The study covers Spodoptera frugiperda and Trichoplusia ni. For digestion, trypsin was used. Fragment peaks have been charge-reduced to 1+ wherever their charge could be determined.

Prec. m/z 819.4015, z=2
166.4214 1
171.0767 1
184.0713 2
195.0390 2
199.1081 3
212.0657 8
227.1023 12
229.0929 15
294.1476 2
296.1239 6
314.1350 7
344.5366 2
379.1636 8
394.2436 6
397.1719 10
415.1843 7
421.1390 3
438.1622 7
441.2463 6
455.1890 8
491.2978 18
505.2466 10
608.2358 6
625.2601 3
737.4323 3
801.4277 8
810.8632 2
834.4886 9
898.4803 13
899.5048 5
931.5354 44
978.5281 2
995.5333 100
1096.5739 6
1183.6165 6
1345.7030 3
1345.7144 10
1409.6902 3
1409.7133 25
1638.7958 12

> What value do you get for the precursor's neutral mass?
Computed: 1636.788 Da. Method: (m/z − 1.00728) × 2.

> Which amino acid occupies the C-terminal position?
The residue is lysine (K).

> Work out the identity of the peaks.
y2 at 294.15; y4 at 505.25; y7 at 801.43; y8 at 898.48; y9 at 995.53; y10 at 1096.57; y11 at 1183.62; y13 at 1409.71; b2 at 229.09; b4 at 455.19; y4-64 at 441.25; y7-64 at 737.43; y9-64 at 931.54; y13-64 at 1345.71; b2-17 at 212.07; b4-17 at 438.16; b6-18 at 625.26; internal TP at 199.11; internal PE at 227.10; internal PES-18 at 296.12; internal PES at 314.14; internal PPAK at 394.24; internal PEST at 415.18; internal PPPAK at 491.30

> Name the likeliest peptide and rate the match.
1. NNPESTPPPAKPNM(ox)K - 99%